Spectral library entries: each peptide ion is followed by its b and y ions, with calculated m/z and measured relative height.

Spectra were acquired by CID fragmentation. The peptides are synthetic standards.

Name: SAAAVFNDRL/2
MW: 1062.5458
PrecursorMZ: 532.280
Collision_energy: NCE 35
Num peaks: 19
159.076 26 b2
230.114 111 b3
288.203 28 y2
301.151 231 b4
382.208 192 y6++
400.219 490 b5
403.230 53 y3
453.246 235 y8++
466.733 303 b9++
488.764 23 y9++
517.273 222 y4
547.287 70 b6
661.330 17 b7
664.341 999 y5
763.410 340 y6
776.357 14 b8
834.447 132 y7
905.484 79 y8
932.458 31 b9

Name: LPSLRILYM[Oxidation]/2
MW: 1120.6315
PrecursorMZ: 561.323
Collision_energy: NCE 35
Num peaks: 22
166.053 50 y1
211.144 60 b2
284.184 1 b5++
298.176 22 b3
329.117 555 y2
340.726 4 b6++
356.197 1 y5++
397.268 2 b7++
411.260 15 b4
442.201 47 y3
456.255 45 y7++
478.800 38 b8++
504.781 999 y8++
555.285 14 y4
567.361 33 b5
680.445 106 b6
711.386 76 y5
793.529 563 b7
824.470 42 y6
911.502 263 y7
956.593 238 b8
1008.555 53 y8

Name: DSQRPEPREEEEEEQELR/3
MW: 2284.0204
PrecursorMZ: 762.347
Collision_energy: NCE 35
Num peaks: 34
244.117 1 b4++
273.156 1 y4++
288.203 87 y2
331.125 1 b3
402.198 1 y6++
417.246 5 y3
466.720 1 y7++
483.741 12 b8++
487.226 27 b4
545.304 42 y4
548.263 9 b9++
584.279 18 b5
595.762 1 y9++
612.784 45 b10++
674.347 36 y5
677.305 40 b11++
713.321 430 b6
738.334 5 y11++
786.860 999 y12++
803.389 38 y6
806.348 51 b13++
810.374 2 b7
851.382 6 y13++
870.869 59 b14++
899.908 149 y14++
932.432 38 y7
966.475 1 b8
1041.988 11 y16++
1055.962 44 b17++
1061.475 38 y8
1095.518 1 b9
1190.517 12 y9
1319.560 18 y10
1475.661 1 y11